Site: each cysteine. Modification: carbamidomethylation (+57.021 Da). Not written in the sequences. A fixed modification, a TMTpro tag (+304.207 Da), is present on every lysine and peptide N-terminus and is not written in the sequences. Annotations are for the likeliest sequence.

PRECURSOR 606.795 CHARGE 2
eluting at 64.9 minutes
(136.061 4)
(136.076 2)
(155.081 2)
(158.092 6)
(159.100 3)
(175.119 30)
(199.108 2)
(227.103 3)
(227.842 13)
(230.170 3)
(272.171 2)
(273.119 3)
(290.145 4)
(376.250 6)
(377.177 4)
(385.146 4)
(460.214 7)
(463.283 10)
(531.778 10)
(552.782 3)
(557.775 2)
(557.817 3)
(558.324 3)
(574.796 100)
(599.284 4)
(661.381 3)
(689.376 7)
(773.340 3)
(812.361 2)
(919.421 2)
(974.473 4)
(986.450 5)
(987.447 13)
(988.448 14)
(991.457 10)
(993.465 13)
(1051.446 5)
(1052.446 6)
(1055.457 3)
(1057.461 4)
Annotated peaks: prec-CH4SO²⁺ at 574.796, y1 at 175.119, b2 at 463.283, y4-CH4SO at 460.214, b4 at 689.376, y1-NH3 at 158.092, b1 at 376.250, b7-CH4SO at 974.473, y2 at 290.145, y3 at 377.177, y2-NH3 at 273.119, y7-CH4SO at 773.340, a4 at 661.381
First choice: ASPEM(ox)SDR
Chance of being right: 99%
PTMs: oxidation on M5
Explained intensity: 57%

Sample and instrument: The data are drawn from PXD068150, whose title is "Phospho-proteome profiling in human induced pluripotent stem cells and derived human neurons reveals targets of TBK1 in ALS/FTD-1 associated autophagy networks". In terms of species, the sample is from Homo sapiens. Protease used: trypsin. Fragmentation mode: HCD.